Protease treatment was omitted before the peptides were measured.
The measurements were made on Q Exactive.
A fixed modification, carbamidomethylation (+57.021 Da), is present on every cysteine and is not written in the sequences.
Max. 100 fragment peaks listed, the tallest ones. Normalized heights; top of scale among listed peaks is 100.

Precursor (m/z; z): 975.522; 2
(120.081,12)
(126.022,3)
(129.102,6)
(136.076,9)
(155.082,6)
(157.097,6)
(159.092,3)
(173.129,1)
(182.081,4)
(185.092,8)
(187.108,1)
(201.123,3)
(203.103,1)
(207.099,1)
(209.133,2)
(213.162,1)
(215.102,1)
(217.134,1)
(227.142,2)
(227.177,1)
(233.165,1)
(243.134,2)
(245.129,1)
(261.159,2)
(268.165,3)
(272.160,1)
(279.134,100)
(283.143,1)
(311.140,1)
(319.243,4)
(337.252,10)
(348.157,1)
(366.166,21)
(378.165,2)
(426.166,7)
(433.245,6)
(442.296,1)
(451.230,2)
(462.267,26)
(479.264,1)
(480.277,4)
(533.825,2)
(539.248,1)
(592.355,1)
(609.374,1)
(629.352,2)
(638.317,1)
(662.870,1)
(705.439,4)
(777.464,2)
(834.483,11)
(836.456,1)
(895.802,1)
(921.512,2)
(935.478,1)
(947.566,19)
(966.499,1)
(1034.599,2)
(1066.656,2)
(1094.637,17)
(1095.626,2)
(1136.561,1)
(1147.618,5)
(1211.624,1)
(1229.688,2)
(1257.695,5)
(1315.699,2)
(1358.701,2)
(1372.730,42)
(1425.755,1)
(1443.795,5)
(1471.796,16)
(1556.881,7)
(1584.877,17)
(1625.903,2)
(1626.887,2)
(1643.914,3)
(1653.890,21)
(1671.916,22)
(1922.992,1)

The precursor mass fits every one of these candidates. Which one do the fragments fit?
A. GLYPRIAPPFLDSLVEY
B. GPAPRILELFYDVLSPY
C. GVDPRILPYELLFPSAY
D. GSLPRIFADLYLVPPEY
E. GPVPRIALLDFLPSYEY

Final answer: B, GPAPRILELFYDVLSPY.

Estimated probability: 0.99
Ions assigned: 120.08 immonium F, 136.08 immonium Y, 155.08 b2, 157.10 internal-SP-CO, 173.13 internal-LS-CO, 182.08 y1, 185.09 internal-SP, 187.11 internal-DV-CO, 201.12 internal-LS, 213.16 internal-VL, 215.10 internal-DV, 227.18 internal-IL, 233.17 internal-LF-CO, 243.13 internal-LE, 261.16 internal-LF, 279.13 y2, 283.14 internal-FY-CO, 311.14 internal-FY, 348.16 y3-H2O, 366.17 y3, 378.17 internal-YDV, 426.17 internal-FYD, 539.25 internal-LFYD, 592.36 b6, 609.37 internal-PRILE, 629.35 b11(2+), 705.44 b7, 834.48 b8, 836.46 b15(2+), 947.57 b9, 1094.64 b10, 1257.70 b11, 1372.73 b12, 1443.80 a13, 1471.80 b13, 1556.88 a14, 1584.88 b14, 1643.91 a15, 1653.89 b15-H2O, 1671.92 b15